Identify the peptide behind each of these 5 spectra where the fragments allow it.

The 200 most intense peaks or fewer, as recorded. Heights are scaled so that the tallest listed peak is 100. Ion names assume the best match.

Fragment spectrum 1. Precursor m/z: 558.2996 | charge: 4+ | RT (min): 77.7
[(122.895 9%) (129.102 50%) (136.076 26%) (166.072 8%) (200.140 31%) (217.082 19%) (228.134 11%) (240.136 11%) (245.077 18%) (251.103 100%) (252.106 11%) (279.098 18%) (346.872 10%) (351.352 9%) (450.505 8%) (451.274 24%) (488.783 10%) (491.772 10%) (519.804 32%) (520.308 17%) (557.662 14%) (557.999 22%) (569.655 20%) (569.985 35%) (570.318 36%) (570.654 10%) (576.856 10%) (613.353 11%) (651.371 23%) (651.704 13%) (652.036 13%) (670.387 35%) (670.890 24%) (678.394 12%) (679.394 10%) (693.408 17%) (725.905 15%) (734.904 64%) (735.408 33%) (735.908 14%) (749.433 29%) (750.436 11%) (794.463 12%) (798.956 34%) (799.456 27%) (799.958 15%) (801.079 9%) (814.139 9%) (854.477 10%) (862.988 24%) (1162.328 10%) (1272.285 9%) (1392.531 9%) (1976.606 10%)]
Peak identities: y8^2+ 451.274 | y9^2+ 519.804 | y9^3+ 346.872 | y12^2+ 670.387 | y13^2+ 734.904 | y14^2+ 798.956 | y15^2+ 862.988 | y16^3+ 613.353 | y17^3+ 651.371 | b2 279.098 | y13-18^2+ 725.905 | y15-17^2+ 854.477 | a2 251.103 | internal-NI-28 200.140 | internal-ES 217.082 | internal-NI 228.134 | immonium Y 136.076 | a2 iso1 252.106 | y9^2+ iso1 520.308 | y17^3+ iso1 651.704 | y17^3+ iso2 652.036 | y12^2+ iso1 670.890 | y13^2+ iso1 735.408 | y13^2+ iso2 735.908 | y14^2+ iso1 799.456 | y14^2+ iso2 799.958
Potential peptides:
  DYNIQKESTLHMVLRLRGG (confidence 0.90)

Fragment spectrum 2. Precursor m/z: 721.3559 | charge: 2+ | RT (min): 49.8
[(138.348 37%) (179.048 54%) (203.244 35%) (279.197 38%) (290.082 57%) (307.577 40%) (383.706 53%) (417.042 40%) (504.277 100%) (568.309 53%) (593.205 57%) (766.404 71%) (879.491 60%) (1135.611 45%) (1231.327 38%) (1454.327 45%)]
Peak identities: y1 179.048 | b6 766.404 | b6^2+ 383.706 | b7 879.491 | b8^2+ 504.277 | b10 1135.611 | b10^2+ 568.309 | y2-17 290.082
Potential peptides:
  MREIVHIQAGQC[Carbamidomethyl] (confidence 0.45)
  MREIVHLQAGQC[Carbamidomethyl] (confidence 0.45)
Leucine and isoleucine cannot be told apart here.

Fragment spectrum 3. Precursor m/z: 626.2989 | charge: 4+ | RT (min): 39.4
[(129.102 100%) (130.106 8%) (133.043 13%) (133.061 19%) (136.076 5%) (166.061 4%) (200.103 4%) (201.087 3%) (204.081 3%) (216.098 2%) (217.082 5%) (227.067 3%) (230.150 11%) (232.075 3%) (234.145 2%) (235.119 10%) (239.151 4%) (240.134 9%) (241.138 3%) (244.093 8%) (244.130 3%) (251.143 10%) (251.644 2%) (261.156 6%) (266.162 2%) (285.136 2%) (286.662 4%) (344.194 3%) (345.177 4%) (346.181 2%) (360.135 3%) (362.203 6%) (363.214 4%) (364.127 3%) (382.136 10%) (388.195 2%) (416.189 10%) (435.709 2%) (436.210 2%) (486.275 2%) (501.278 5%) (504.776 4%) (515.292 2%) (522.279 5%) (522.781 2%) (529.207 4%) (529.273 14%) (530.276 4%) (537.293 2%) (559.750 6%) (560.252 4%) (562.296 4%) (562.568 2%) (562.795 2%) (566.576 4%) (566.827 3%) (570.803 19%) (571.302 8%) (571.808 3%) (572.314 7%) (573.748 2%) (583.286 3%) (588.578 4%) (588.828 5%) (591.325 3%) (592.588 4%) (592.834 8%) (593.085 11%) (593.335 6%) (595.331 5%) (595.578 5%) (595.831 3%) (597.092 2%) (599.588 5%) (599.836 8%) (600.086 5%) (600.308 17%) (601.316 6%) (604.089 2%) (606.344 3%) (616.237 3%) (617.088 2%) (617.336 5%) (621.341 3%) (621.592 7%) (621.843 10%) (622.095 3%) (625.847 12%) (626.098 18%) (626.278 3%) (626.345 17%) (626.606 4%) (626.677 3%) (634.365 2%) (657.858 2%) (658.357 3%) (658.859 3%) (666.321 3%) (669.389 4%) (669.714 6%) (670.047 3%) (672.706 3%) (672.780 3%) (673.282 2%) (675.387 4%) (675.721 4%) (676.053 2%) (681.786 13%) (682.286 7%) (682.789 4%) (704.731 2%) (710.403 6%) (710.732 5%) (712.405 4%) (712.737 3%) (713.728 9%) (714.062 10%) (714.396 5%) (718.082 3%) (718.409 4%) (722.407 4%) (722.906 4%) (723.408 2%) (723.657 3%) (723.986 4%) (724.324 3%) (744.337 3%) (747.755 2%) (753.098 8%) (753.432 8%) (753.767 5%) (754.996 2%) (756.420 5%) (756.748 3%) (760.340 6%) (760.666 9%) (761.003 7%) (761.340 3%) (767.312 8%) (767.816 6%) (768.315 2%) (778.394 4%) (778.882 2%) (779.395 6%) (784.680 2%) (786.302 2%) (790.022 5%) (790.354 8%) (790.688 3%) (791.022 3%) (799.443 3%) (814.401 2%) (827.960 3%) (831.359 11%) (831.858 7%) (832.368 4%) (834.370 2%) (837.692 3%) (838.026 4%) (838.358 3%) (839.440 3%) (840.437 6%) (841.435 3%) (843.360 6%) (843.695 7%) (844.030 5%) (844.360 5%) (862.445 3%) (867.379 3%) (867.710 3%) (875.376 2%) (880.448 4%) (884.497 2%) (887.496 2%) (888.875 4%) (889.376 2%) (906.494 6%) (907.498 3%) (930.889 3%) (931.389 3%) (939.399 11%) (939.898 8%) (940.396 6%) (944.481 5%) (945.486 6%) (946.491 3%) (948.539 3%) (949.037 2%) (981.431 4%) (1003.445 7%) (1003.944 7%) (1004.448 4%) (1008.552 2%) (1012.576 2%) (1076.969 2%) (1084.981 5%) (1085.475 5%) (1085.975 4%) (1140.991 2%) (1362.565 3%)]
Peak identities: y1 133.061 | y2 261.156 | y3 362.203 | y7 778.394 | y8 906.494 | y9^2+ 522.279 | y10^2+ 570.803 | y14^2+ 778.882 | y15^2+ 814.401 | b3 382.136 | b4 529.207 | b5 616.237 | b6 744.337 | b7 875.376 | b10^2+ 573.748 | b12 1362.565 | b12^2+ 681.786 | y2-17 244.130 | y3-18 344.194 | y3-17 345.177 | y10-17^2+ 562.296 | b2-18 227.067 | b3-18 364.127 | b12-18^2+ 672.780 | a2 217.082 | y3-17 iso1 346.181 | y9^2+ iso1 522.781 | y10-17^2+ iso1 562.795 | y10^2+ iso1 571.302 | y10^2+ iso2 571.808 | b12-18^2+ iso1 673.282 | b12^2+ iso1 682.286 | b12^2+ iso2 682.789 | y8 iso1 907.498
Potential peptides:
  DEHFSKMAAETDPHKSSEITKN (confidence 0.90)

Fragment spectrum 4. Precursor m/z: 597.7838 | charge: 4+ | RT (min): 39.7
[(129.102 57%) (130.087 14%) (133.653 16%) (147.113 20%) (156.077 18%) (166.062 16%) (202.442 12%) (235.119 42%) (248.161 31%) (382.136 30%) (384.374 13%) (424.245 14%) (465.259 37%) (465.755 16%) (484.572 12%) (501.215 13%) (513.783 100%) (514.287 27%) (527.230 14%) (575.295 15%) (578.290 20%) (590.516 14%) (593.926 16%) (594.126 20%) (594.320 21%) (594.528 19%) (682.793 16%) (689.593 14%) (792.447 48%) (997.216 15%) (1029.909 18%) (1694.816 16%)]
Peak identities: y1 147.113 | y2 248.161 | y7 792.447 | y8^2+ 465.259 | y9^2+ 513.783 | b3 382.136 | y1-18 129.102 | y1-17 130.087 | y9^2+ iso1 514.287
Potential peptides:
  DEHFSKMAAETDPHKSSEITK (confidence 0.90)

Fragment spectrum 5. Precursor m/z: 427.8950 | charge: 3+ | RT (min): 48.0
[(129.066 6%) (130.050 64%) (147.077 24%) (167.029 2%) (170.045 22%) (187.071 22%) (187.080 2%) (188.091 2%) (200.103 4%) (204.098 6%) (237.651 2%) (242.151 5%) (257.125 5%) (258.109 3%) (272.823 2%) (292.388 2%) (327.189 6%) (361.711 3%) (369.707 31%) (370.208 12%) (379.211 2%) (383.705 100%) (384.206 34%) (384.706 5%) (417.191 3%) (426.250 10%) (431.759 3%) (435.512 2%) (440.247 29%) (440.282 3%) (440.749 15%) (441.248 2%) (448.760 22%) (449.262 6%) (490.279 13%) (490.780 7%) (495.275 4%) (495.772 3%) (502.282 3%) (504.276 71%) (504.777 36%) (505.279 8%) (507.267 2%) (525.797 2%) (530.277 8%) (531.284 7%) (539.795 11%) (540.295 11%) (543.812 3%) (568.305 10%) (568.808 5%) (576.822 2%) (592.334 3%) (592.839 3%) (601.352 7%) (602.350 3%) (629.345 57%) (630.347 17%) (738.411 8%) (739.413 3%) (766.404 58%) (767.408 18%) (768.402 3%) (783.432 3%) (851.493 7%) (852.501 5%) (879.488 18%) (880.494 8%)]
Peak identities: y1 147.077 | y2 204.098 | b3 417.191 | b4 530.277 | b5 629.345 | b6 766.404 | b6^2+ 383.705 | b7 879.488 | b7^2+ 440.247 | b8^2+ 504.276 | b9^2+ 539.795 | b10^2+ 568.305 | y1-18 129.066 | y1-17 130.050 | y2-17 187.071 | y3-17 258.109 | b4-17^2+ 257.125 | b8-18^2+ 495.275 | a4 502.282 | a5 601.352 | a6 738.411 | a7 851.493 | internal-QA 200.103 | internal-IQ 242.151 | internal-IQAG 370.208 | internal-HIQ 379.211 | b6^2+ iso1 384.206 | b6^2+ iso2 384.706 | b7^2+ iso1 440.749 | b7^2+ iso2 441.248 | b8-18^2+ iso1 495.772 | b8^2+ iso1 504.777 | b8^2+ iso2 505.279 | b9^2+ iso1 540.295 | b10^2+ iso1 568.808 | a5 iso1 602.350 | b5 iso1 630.347 | a6 iso1 739.413 | b6 iso1 767.408 | a7 iso1 852.501 | b7 iso1 880.494
Potential peptides:
  MREIVHIQAGQ (confidence 0.50)
  MREIVHLQAGQ (confidence 0.50)
Leucine and isoleucine cannot be told apart here.

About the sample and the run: The proteins were cleaved with Asp-N. The peptide ions were fragmented by HCD; the mass spectrometer was Orbitrap Exploris 480.